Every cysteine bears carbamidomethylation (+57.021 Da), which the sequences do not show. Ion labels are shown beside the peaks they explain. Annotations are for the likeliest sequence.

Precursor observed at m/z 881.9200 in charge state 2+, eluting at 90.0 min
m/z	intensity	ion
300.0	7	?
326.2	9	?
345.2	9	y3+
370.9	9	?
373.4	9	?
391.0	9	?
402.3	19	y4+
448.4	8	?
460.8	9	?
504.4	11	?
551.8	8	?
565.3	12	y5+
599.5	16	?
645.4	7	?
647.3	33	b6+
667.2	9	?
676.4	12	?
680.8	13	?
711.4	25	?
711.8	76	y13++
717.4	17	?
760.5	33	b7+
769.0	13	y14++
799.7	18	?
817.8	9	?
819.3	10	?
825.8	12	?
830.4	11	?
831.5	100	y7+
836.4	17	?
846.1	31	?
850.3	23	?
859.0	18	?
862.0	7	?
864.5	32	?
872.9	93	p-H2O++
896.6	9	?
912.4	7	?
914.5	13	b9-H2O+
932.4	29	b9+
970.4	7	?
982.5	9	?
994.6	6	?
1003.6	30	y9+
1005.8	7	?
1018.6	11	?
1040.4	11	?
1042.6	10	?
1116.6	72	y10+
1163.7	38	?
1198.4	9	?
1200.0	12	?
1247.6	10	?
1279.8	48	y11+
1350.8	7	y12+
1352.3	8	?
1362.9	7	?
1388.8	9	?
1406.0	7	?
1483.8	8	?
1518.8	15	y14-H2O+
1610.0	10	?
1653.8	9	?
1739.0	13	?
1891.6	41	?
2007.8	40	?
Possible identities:
1. ILDAAYIGDEHYGVAR	confident, 99%
Theoretical neutral mass: 1761.8686 Da
Explained intensity: 47%
Protein match: ATP synthase subunit beta (atpD, A0A975BXK7)
Order not fixed by the main ion series: G8-D9, E10-H11, V14-R16

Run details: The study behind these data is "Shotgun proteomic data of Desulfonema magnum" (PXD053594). Biological source: Desulfonema magnum str. Montpellier. The study asks how the sulfate-reducing Desulfobacteraceae family achieves its broad substrate range, using proteogenomics of six representative species grown on many substrates. This dataset holds shotgun proteomes of Desulfonema magnum cells grown with different single organic substrates (aliphatic acids and aromatic compounds), one run per substrate here. The proteins underwent trypsin digestion. Data were collected on Bruker Daltonics amaZon series. Fragment tolerance: 0.5 m/z.